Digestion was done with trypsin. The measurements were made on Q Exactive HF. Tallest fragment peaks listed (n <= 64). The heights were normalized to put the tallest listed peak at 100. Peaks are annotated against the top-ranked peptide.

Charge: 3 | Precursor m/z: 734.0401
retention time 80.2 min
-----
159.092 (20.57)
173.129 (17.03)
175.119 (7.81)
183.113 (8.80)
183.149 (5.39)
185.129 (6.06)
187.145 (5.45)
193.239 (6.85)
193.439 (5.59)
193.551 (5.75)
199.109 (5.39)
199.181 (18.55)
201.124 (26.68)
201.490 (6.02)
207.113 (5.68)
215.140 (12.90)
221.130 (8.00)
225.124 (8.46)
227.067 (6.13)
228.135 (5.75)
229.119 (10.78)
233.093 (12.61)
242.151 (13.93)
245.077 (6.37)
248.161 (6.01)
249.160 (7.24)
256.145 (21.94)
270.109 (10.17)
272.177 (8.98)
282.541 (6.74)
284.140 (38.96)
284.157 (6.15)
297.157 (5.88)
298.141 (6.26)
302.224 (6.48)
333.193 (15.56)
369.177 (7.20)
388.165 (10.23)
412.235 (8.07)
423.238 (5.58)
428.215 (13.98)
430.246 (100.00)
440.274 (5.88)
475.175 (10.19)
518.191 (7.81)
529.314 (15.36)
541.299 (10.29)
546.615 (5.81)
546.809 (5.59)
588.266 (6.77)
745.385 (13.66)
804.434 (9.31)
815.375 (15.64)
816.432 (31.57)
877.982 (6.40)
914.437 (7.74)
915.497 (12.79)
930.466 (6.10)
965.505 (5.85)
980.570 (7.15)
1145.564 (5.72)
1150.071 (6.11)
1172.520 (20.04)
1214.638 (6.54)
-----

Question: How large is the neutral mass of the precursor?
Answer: Mass (neutral) 2199.098 Da, computed as (m/z − 1.00728) × 3.

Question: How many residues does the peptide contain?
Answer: 19 residues long.

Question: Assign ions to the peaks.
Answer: 430.25 (y3) | 816.43 (y7) | 159.09 (imm. W) | 1172.52 (b10) | 815.38 (b7) | 333.19 (y2) | 529.31 (y4) | 428.22 (b4) | 242.15 (b2) | 745.39 (y6) | 915.50 (y8) | 541.30 (b5) | 388.17 (LNC(+57.02) internal) | 225.12 (b2-NH3) | 412.24 (y3-H2O) | 518.19 (C(+57.02)LED internal) | 207.11 (y3-NH3²⁺)

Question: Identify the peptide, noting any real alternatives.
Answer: LQADLNC(+57.02)LEDLVASEVPWK, probability 99%

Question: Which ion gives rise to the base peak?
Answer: m/z 430.246 = y3; the last 3 residues (PWK), charge 1+.